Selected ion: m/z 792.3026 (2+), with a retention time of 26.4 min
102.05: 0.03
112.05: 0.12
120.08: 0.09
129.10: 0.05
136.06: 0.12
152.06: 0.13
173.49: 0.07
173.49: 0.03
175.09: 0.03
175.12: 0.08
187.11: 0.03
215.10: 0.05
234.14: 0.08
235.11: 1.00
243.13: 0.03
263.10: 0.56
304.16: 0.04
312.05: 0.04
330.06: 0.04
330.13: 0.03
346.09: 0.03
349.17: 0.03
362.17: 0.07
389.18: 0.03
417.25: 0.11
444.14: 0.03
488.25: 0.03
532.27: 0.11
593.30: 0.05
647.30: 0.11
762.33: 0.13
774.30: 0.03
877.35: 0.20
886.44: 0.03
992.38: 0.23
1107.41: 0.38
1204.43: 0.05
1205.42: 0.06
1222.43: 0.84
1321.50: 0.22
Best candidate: DFVDDDDDDDLER (0.99)
PTMs: none
Mass error: -0.0 ppm
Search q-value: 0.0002
Precursor neutral mass: 1582.591 Da
Peak assignments: a2 235.11, y10 1222.43, b2 263.10, y9 1107.41, y8 992.38, y11 1321.50, y7 877.35, y6 762.33, y5 647.30, y3 417.25, y4 532.27, immonium F 120.08, y1 175.12, b3 362.17, y10-NH3 1205.42, int VD 215.10, y10-H2O 1204.43, y2 304.16, int VD-CO 187.11, int VDD 330.13, immonium E 102.05, int DDD 346.09, int LE 243.13

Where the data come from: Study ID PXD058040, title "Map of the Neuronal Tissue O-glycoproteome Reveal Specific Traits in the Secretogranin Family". Species of origin: Homo sapiens. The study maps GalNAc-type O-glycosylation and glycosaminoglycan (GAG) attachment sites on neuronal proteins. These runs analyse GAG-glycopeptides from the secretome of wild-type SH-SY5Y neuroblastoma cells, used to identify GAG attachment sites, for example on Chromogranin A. Proteolysis was carried out with trypsin. The measurements used Orbitrap Fusion as the mass spectrometer and HCD for fragmentation.